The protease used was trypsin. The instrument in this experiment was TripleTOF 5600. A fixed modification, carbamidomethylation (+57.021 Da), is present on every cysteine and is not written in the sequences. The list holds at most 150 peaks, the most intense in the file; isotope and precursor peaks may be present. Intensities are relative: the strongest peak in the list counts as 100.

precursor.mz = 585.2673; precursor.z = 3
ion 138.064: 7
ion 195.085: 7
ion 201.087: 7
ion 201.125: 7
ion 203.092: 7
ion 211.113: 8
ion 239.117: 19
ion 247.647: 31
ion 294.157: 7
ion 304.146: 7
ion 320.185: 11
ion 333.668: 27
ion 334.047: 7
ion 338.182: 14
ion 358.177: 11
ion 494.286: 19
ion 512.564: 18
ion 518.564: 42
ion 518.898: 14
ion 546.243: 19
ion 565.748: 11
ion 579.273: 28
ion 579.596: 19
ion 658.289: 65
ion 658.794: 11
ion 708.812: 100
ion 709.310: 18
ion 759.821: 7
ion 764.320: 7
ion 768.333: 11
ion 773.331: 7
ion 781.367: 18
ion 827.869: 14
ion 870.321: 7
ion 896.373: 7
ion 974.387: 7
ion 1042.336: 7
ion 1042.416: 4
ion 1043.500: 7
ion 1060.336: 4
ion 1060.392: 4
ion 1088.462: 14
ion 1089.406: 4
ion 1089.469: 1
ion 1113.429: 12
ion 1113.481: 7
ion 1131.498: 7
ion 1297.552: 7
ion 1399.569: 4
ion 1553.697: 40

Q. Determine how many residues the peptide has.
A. It has 15 residues.

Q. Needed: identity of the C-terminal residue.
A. R = arginine.

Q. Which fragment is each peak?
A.
y3 +YRR: 494.286
y3²⁺: 247.647
y5²⁺ +GD: 333.668
y6 +D: 781.367
y7 +D: 896.373
y9²⁺ +AY: 565.748
y11²⁺ +GQ: 658.289
y12²⁺ +T: 708.812
y13 +H: 1553.697
y13³⁺: 518.564
y14²⁺ +T: 827.869
b2 +VT: 201.125
b3 +H: 338.182
b10: 1088.462
y6-NH3: 764.320
y8-NH3: 1042.416
y9-NH3: 1113.481
y11-H2O: 1297.552
y12-NH3: 1399.569
y13-H2O²⁺: 768.333
b4-H2O²⁺: 211.113
b6-NH3²⁺: 304.146
p-H2O³⁺: 579.273
p-NH3³⁺: 579.596
internal TH: 239.117
y13³⁺ M+1: 518.898
y11²⁺ M+1: 658.794
y12²⁺ M+1: 709.310
b10 M+1: 1089.469

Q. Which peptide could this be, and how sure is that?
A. VTHTGQAYDDGDYRR
Probability correct: 99%